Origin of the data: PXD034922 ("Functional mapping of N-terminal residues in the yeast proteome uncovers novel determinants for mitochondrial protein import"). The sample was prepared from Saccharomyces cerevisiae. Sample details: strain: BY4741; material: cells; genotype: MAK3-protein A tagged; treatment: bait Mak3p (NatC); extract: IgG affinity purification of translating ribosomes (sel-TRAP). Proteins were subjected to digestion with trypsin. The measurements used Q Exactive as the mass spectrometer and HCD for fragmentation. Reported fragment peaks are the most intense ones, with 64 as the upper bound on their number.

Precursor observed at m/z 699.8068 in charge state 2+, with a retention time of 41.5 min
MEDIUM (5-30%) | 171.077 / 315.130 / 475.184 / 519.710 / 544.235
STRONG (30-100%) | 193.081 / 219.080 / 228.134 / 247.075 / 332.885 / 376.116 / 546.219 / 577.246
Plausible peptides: {"DMEVAVASASSSASS": "90%"}
PTMs: none
Chemical formula: C54H91N15O26S
Protein match: V-type proton ATPase subunit a, vacuolar isoform (VPH1, P32563)
Species: Saccharomyces cerevisiae
Precursor neutral mass: 1397.599 Da
Residues whose order the peaks leave open: D1-M2, V6-A13
Interpreted peaks: y(2) 193.081; b(2) 247.075; b(3) 376.116; b(4) 475.184; b(5) 546.219; a(2) 219.080